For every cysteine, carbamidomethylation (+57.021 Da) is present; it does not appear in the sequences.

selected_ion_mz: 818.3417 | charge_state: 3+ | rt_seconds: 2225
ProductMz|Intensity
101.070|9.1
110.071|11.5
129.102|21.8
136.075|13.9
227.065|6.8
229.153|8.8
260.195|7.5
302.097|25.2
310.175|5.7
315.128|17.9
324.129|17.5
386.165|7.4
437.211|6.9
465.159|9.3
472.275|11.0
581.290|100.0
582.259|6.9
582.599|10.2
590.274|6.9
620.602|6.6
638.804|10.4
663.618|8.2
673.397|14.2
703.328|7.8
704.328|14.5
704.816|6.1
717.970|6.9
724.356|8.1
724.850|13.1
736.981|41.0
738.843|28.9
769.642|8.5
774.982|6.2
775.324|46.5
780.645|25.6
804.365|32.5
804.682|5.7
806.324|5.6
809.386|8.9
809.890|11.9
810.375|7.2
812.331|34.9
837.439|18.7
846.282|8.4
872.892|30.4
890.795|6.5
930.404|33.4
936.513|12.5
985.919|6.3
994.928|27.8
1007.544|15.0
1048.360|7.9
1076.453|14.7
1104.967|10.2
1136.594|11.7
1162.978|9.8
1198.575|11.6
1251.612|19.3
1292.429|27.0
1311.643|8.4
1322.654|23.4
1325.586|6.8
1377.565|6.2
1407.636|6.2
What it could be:
#1 [Carbamyl]-SNGYEDHMAEDCRGDIGRTNL (very high)
Formula: C96H149N33O39S2; Share of listed intensity explained: 48%; Backbone bonds with an ion: 11 of 20; Protein: ELAV-like protein 1 (ELAVL1, Q15717); Neutral mass: 2452.003 Da
Explained peaks: {"581.290": "y10++", "736.981": "y19+++", "812.331": "parent-H2O+++", "930.404": "y16++", "804.365": "y14++", "872.892": "y15++", "738.843": "y13++", "994.928": "y17++", "1292.429": "b11+", "1076.453": "y18++", "673.397": "y6+", "136.075": "imm Y", "110.071": "imm H", "638.804": "y11++", "1104.967": "y19++", "465.159": "int. GYED", "1048.360": "b9+", "703.328": "y12++", "717.970": "y18+++", "985.919": "y17-H2O++"}

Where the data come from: Sample: Homo sapiens. Fragmentation type: HCD.